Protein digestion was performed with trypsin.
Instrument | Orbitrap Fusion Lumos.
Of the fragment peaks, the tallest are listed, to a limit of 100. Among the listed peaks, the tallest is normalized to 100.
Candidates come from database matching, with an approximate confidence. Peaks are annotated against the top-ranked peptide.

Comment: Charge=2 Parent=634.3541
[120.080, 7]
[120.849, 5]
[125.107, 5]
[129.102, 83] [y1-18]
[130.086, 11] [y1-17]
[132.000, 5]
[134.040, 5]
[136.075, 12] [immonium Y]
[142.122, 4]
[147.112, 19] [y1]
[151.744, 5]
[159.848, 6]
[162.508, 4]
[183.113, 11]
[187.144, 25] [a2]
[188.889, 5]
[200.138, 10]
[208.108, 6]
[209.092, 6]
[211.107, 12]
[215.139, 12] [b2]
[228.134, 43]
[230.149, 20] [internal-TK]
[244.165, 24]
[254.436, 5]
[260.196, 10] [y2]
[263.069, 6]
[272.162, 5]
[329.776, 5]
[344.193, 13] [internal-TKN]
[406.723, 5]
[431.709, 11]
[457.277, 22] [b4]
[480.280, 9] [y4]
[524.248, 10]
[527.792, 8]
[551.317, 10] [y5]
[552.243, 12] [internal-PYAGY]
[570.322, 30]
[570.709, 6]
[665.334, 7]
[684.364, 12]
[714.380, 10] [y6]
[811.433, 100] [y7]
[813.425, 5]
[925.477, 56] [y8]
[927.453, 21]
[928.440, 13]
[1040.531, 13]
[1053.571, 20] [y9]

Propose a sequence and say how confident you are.
* ITKNPYAGYLK [very strong, 99%]

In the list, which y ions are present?
y1, y2, y4, y5, y6, y7, y8 and y9.